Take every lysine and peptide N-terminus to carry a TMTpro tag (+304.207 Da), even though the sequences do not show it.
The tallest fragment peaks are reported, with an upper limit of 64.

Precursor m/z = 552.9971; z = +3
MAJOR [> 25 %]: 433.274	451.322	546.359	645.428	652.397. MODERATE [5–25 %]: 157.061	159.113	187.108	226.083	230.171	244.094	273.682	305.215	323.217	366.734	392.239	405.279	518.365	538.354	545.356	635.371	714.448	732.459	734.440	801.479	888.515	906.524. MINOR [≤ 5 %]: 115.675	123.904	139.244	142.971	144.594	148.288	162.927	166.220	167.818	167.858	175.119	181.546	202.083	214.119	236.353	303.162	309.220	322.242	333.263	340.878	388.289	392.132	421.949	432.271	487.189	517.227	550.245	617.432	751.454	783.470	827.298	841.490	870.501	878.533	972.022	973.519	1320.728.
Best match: QLVSSSVNSK [high]
PTMs: only the fixed ones; Theoretical neutral mass: 1655.9703 Da; Precursor mass error: -0.5 ppm; Explained intensity: 70%; Cleavages seen: 8 of 9; Observed mass: 1655.969 Da
Annotation:
mz,ion
159.113,internal-VS-CO
187.108,internal-VS
202.083,internal-NS
214.119,internal-VN
305.215,tag ion
405.279,a1
433.274,b1
451.322,y1
518.365,a2
538.354,y2
546.359,b2
617.432,a3
635.371,y3-NH3
645.428,b3
652.397,y3
714.448,b4-H2O
732.459,b4
734.440,y4-NH3
801.479,b5-H2O
878.533,a6
888.515,b6-H2O
906.524,b6

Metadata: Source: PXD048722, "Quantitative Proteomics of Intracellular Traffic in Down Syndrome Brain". Source species: Mus musculus. Sample details: strain: Ts65Dn x B6C3F1 offspring; material: cerebral cortex synaptic fraction; extract: Triton-insoluble synaptic fraction. enzyme=trypsin. The instrument in this experiment was Orbitrap Fusion.